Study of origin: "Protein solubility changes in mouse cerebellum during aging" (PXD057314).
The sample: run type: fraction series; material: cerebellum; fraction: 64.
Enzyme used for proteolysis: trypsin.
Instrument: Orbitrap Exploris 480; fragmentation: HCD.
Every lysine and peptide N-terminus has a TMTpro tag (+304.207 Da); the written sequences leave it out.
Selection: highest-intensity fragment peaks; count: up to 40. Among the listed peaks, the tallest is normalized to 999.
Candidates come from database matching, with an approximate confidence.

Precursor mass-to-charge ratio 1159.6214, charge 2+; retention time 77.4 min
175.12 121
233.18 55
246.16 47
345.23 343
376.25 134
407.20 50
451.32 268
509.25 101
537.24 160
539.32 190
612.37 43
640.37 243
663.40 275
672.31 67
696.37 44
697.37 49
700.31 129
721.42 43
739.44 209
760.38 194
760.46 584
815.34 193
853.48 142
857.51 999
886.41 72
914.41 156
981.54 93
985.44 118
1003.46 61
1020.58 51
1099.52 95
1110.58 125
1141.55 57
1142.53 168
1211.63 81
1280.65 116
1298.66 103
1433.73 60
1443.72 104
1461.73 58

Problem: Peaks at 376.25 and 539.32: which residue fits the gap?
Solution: Gap of 163.07 observed, consistent with residue mass 163.06 for tyrosine (Y).

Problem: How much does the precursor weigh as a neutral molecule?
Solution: 2317.228 Da = 2 × (m/z − 1.00728).

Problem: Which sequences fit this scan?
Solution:
1. AYTVNQETSYPPPDK | firm

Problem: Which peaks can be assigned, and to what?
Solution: 857.51 is y_5 | 760.46 is y_4 | 663.40 is y_3 | 451.32 is y_1 | 640.37 is b_3 | 739.44 is b_4 | 539.32 is b_2 | 853.48 is b_5 | 376.25 is b_1 | 1110.58 is b_7 | 1280.65 is b_9-H2O | 1443.72 is b_10-H2O | 1298.66 is b_9 | 981.54 is b_6 | 1211.63 is b_8 | 1433.73 is a_10 | 1461.73 is b_10 | 1020.58 is y_6 | 407.20 is int. PPPD | 721.42 is b_4-H2O | 612.37 is a_3